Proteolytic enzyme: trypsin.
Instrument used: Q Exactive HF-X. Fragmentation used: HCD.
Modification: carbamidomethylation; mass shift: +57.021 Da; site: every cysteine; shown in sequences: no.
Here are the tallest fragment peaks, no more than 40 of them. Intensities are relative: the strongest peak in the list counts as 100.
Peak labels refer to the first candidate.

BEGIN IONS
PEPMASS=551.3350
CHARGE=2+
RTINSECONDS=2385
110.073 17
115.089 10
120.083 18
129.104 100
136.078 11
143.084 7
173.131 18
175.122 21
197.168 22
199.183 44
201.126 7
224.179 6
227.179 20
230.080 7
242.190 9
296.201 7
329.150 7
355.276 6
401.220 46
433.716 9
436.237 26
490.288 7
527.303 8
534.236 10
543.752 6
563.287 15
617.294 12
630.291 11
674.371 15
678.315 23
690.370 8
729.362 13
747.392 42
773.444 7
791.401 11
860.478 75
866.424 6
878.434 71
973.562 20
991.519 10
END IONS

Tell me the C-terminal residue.
R (arginine).

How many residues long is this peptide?
It contains 10 residues.

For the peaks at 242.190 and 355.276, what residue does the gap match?
That is a gap of 113.086, so it matches leucine or isoleucine (L/I) (residue mass 113.084).

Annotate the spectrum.
175.122 -> y1 +R; 490.288 -> y4 +ALM; 690.370 -> y6 +AE; 747.392 -> y7 +G; 860.478 -> y8 +I; 973.562 -> y9 +I; 242.190 -> b2 +KI; 355.276 -> b3 +I; 224.179 -> b2-H2O; 329.150 -> int(GAEA)

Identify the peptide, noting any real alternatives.
KIIGAEALMR [0.90]; else KLIGAEALMR [0.10]

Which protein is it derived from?
EAL domain-containing protein (MX635_10050, A0AAW8REV0, Carnobacterium divergens), residues 33 to 42 (other genes whose proteins hold it: 2).